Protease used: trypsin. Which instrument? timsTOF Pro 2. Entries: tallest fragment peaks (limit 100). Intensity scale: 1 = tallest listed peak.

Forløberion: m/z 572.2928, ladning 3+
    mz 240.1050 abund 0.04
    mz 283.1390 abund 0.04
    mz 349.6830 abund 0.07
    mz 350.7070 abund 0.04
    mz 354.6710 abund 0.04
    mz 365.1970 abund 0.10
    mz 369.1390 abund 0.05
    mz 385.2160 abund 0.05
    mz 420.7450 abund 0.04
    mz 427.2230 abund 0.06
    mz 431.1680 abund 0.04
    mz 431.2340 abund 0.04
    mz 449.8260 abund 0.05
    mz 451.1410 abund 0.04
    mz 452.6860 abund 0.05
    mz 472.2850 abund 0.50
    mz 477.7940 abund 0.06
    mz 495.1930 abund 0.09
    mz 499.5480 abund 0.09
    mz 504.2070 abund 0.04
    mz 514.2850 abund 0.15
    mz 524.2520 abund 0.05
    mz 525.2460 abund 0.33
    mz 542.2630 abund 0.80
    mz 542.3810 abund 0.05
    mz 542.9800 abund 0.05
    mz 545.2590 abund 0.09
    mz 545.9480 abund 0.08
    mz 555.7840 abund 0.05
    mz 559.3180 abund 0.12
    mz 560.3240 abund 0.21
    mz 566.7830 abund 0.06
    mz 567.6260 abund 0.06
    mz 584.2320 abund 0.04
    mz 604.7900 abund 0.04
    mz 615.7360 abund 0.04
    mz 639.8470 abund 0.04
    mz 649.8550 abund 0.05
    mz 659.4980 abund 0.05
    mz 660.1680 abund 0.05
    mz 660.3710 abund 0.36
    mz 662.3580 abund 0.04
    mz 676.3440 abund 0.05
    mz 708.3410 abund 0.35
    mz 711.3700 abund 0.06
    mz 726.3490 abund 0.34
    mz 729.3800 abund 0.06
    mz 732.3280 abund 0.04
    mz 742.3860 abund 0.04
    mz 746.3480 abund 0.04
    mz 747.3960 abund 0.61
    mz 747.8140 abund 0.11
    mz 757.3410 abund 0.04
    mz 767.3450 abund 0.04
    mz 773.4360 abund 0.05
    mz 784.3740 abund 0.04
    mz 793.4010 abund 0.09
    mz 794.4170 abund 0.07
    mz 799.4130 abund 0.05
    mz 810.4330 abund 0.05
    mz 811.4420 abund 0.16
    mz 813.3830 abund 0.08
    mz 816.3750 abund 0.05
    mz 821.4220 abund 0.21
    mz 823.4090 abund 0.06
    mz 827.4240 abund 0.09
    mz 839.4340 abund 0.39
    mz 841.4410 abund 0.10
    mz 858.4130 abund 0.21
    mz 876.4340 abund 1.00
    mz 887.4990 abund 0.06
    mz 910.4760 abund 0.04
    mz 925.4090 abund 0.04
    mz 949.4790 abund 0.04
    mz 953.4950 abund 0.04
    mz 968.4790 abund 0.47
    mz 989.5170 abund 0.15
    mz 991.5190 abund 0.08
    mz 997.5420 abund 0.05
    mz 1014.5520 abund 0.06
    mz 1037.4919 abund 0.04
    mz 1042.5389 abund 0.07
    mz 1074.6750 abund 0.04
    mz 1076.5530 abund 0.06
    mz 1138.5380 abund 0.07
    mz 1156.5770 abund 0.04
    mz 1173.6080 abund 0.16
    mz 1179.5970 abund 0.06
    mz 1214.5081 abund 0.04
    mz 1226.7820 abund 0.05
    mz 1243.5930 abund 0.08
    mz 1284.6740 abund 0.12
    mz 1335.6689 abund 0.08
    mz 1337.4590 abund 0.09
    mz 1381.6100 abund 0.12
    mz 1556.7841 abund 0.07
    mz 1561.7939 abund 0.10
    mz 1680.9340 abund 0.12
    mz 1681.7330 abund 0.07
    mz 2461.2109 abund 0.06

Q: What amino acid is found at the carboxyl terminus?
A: That is arginine (R).

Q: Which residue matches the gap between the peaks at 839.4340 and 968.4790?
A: The spacing of 129.0450 matches glutamate (E), whose residue mass is 129.0426.

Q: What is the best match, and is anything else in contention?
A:
- RQEQPSIESTSPISR, 0.99

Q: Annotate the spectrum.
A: 472.29 y4, 559.32 y5, 660.37 y6, 747.40 y7, 876.43 y8, 989.52 y9, 1076.55 y10, 1173.61 y11, 542.26 b4, 726.35 b6, 839.43 b7, 968.48 b8, 1243.59 b11, 729.38 y7-H2O, 365.20 y7-H2O(2+), 524.25 b4-H2O, 525.25 b4-NH3, 708.34 b6-H2O, 354.67 b6-H2O(2+), 821.42 b7-H2O, 1037.49 b9-H2O, 1138.54 b10-H2O, 811.44 a7